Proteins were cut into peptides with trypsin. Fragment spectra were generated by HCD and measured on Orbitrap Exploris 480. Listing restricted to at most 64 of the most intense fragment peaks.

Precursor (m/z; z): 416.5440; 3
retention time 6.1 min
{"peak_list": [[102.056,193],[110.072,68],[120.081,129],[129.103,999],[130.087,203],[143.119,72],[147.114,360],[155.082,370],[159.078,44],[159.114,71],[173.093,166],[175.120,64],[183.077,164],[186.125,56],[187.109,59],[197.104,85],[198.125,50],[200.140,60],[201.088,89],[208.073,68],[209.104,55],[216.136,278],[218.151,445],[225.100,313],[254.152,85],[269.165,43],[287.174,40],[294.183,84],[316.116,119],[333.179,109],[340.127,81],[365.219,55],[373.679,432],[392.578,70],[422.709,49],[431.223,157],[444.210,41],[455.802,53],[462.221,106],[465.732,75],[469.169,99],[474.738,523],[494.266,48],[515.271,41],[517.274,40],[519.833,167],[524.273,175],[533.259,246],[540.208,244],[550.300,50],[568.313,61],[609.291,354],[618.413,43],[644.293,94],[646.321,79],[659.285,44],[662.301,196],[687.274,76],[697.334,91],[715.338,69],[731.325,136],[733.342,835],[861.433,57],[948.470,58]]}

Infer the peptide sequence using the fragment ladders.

The precursor sits at m/z 416.5440 with charge 3+, so the neutral mass is 1246.610 Da.

y ladder from the C-terminus, baseline water + proton = 19.018:
y1 147.114: +128.096 = K
y2 218.151: +71.037 = A
y3 333.179: +115.028 = D
y4 462.221: +129.042 = E
y5 533.259: +71.038 = A
y6 662.301: +129.042 = E
y7 733.342: +71.041 = A
y8 861.433: +128.091 = K
y9 948.470: +87.037 = S
Delta (MH+ - last y): 299.15 = tentatively L/I + W, order unknown

Putting the steps together: [299.15]SKAEAEDAK. This is not a full sequence.

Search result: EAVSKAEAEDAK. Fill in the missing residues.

The gap of 299.15 is EAV, calculated 299.148.
Total: 1246.604 Da calculated, 1246.610 Da from the precursor.

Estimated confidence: 0.99
Annotation: 147.114 = y1 | 218.151 = y2 | 333.179 = y3 | 462.221 = y4 | 533.259 = y5 | 662.301 = y6 | 733.342 = y7 | 861.433 = y8 | 431.223 = y8^2+ | 948.470 = y9 | 474.738 = y9^2+ | 524.273 = y10^2+ | 201.088 = b2 | 129.103 = y1-H2O | 130.087 = y1-NH3 | 200.140 = y2-H2O | 444.210 = y4-H2O | 644.293 = y6-H2O | 422.709 = y8-NH3^2+ | 465.732 = y9-H2O^2+ | 515.271 = y10-H2O^2+ | 183.077 = b2-H2O | 568.313 = b6-H2O | 102.056 = a1 | 173.093 = a2 | 159.114 = int(VS-CO) | 187.109 = int(VS) | 198.125 = int(SK-H2O) | 216.136 = int(SK) | 269.165 = int(SKA-H2O) | 287.174 = int(SKA) | 316.116 = int(AED)
Apparently also in the isolation window: SHDEAFK, charge 2, m/z 417.20; its peaks: 225.100 = b2 | 294.183 = y2 | 340.127 = b3 | 365.219 = y3 | 469.169 = b4 | 494.266 = y4 | 540.208 = b5 | 609.291 = y5 | 687.274 = b6